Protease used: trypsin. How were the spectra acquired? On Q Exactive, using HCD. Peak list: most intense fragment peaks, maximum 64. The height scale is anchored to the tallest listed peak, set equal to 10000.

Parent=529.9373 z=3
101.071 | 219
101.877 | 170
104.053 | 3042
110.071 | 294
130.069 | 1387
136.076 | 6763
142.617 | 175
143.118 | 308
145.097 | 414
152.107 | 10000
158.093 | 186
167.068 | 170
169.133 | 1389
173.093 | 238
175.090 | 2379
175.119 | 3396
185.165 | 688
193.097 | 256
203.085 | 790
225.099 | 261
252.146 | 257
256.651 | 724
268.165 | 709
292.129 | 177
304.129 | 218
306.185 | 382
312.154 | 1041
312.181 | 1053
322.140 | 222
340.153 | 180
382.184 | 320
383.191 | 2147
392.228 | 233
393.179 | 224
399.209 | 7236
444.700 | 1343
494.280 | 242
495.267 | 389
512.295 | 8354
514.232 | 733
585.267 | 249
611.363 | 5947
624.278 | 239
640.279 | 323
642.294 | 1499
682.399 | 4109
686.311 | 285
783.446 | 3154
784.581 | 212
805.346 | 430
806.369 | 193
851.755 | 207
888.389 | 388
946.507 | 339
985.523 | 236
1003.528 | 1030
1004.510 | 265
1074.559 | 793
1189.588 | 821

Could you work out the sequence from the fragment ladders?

Given a precursor m/z of 529.9373 and a charge of 3+, the neutral mass equals 1586.790 Da.

y series, reading in from the C-terminus, initial value water plus a proton (19.018):
y1 175.119: +156.101 = R
y2 312.181: +137.062 = H
y4 512.295: +200.114 = a gap, perhaps L/I + S, or T + V
y5 611.363: +99.068 = V
y6 682.399: +71.036 = A
y7 783.446: +101.047 = T
y8 946.507: +163.061 = Y
y9 1003.528: +57.021 = G
y10 1074.559: +71.031 = A
Difference between MH+ and the last y ion: 513.24 = a gap, left open

Series: b; read from: N-terminus; start: a proton (1.007):
b2 203.085: +202.078 = a gap, perhaps A + M, or D + S, or T + T
b ion 399.209: +196.124 = a gap, perhaps P + V
b ion 514.232: +115.023 = D
b ion 585.267: +71.035 = A
b ion 642.294: +57.027 = G
b ion 805.346: +163.052 = Y
b ion 1189.588: +384.242 = a gap, left open
From the final b ion to the whole peptide (MH+ minus water): 380.20 = a gap, left open

Given the precursor mass, the b ion at 1189.588 and the y ion at 512.295 break bonds that are 113.08 apart: L/I
Given the precursor mass, the b ion at 1189.588 and the y ion at 312.181 break bonds that are 87.04 apart: S

Combined: <202.078><196.124>DAGYTAVLSHR. These steps give only the mass of each gap. Mass does not tell L from I, so L stands for either.

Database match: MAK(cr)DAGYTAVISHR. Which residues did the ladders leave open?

202.078 = MA (calculated 202.078)
196.124 = K(cr) (calculated 196.121)
Whole peptide: calculated 1586.788 Da, measured 1586.790.

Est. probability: 0.99
Assigned peaks: 104.053 immonium M, 110.071 immonium H, 136.076 immonium Y, 145.097 internal-TA-CO, 158.093 y1-NH3, 173.093 internal-TA, 175.090 a2, 175.119 y1, 203.085 b2, 225.099 internal-SH, 256.651 y4++, 268.165 internal-AK(cr), 292.129 internal-AGY, 304.129 internal-GYT-H2O, 306.185 y5++, 312.154 internal-K(cr)D, 312.181 y2, 322.140 internal-GYT, 382.184 b3-NH3, 383.191 internal-AK(cr)D, 392.228 y7++, 393.179 internal-AGYT, 399.209 b3, 444.700 b8-H2O++, 494.280 y4-H2O, 495.267 y4-NH3, 512.295 y4, 514.232 b4, 585.267 b5, 611.363 y5, 624.278 b6-H2O, 642.294 b6, 682.399 y6, 783.446 y7, 805.346 b7, 888.389 b8-H2O, 946.507 y8, 985.523 y9-H2O, 1003.528 y9, 1074.559 y10, 1189.588 b11